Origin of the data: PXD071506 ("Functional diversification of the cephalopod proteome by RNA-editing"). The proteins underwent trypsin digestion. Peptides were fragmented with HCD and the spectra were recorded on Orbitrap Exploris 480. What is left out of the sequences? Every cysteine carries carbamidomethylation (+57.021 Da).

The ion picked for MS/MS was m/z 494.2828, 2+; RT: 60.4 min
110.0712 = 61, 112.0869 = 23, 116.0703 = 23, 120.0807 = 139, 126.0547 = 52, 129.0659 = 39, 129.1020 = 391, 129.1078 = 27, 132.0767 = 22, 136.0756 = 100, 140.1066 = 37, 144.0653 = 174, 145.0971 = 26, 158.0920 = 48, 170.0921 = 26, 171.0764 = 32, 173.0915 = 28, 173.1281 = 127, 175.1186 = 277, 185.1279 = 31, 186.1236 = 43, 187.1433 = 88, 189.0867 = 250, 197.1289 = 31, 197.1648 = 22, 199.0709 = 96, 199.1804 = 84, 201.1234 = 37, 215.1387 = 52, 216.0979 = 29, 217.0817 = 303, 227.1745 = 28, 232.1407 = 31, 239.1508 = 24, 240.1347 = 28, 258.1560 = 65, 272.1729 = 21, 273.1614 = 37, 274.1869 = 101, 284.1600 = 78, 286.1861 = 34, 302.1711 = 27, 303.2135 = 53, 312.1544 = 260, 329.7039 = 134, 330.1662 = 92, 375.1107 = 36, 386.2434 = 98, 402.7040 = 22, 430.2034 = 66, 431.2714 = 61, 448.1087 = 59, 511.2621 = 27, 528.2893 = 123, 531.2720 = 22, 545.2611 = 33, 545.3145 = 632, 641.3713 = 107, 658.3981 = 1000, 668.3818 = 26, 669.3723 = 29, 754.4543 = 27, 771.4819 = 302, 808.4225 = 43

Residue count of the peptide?
It has 8 residues.

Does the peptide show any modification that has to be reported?
No modifications to list.

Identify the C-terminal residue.
Arginine, symbol R.

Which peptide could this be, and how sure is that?
DTIINQKR - high, 99%

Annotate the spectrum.
175.1186  y1
303.2135  y2
431.2714  y3
545.3145  y4
273.1614  y4^2
658.3981  y5
329.7039  y5^2
771.4819  y6
386.2434  y6^2
217.0817  b2
330.1662  b3
158.0920  y1-NH3
286.1861  y2-NH3
528.2893  y4-NH3
641.3713  y5-NH3
754.4543  y6-NH3
199.0709  b2-H2O
312.1544  b3-H2O
189.0867  a2
302.1711  a3
187.1433  int(TI-CO)
197.1289  int(TI-H2O)
199.1804  int(II-CO)
215.1387  int(TI)
227.1745  int(II)
112.0869  Imm-R-NH3

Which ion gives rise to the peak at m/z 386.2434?
The m/z 386.2434 peak is y6^2, meaning the last 6 residues (IINQKR), charge 2+.

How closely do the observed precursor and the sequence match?
The expected m/z is 494.2827, making the error +0.2 ppm.

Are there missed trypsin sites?
Yes, 1; the enzyme did not cut after K7.

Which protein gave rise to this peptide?
ATP synthase F(1) complex subunit alpha, mitochondrial (ATP5F1A, P25705, Homo sapiens), residues 224 to 231.